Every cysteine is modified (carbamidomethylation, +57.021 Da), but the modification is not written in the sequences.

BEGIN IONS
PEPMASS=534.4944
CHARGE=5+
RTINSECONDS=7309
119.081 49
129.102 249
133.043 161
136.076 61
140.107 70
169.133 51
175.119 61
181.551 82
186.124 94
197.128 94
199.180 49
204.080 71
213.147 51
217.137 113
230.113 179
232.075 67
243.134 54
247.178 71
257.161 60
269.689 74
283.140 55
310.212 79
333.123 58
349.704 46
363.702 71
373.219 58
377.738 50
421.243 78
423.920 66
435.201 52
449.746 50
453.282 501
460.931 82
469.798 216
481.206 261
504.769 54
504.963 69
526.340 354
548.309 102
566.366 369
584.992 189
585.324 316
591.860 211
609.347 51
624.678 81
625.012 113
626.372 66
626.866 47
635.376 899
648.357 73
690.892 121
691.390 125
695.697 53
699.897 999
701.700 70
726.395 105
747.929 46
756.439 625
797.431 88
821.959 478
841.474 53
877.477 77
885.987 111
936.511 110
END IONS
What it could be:
- AGKPVICATQMLESMIK[Propionyl]KPRPTR (probable)
- AGKPVICATQMLESMIKK[Propionyl]PRPTR (outside chance)
Localization is not certain.
Chemical formula: C115H202N34O32S3; Precursor error: -1.1 ppm; Matched intensity: 78%; Backbone bonds with an ion: 17 of 22; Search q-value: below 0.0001; Protein: Pyruvate kinase PKM (PKM, P14618); Protein positions: 320-342; Measured neutral mass: 2667.436 Da
Peak annotations for the leading candidate: C(cam) immonium at 133.043, int PV-28 at 169.133, y1 at 175.119, int GK at 186.124, int PV at 197.128, int CA-28 at 204.080, int TQ at 230.113, int CA at 232.075, int LE at 243.134, b3 at 257.161, int PVI at 310.212, int CAT at 333.123, b7^2 at 363.702, y3 at 373.219, y6^2 at 377.738, y10^3 at 423.920, b9^2 at 449.746, b5 at 453.282, y7^2 at 469.798, b10-18^2 at 504.769, y8^2 at 526.340, y13^3 at 548.309, b6 at 566.366, y9^2 at 591.860, y5-17 at 609.347, y15^3 at 624.678, y15^3 iso1 at 625.012, y5 at 626.372, y10-17^2 at 626.866, y10^2 at 635.376, y16^3 at 648.357, y11-18^2 at 690.892, y11-17^2 at 691.390, y11^2 at 699.897, y17^3 at 701.700, b7 at 726.395, y12-17^2 at 747.929, y12^2 at 756.439, b8 at 797.431, y13^2 at 821.959, y14-17^2 at 877.477, y14^2 at 885.987, y15^2 at 936.511

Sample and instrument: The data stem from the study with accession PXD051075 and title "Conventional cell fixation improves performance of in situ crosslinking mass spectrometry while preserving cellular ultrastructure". The study's record names Escherichia coli and Homo sapiens. The peptides come from proteins digested with trypsin. Fragmentation was carried out by HCD, with Orbitrap Eclipse as the instrument.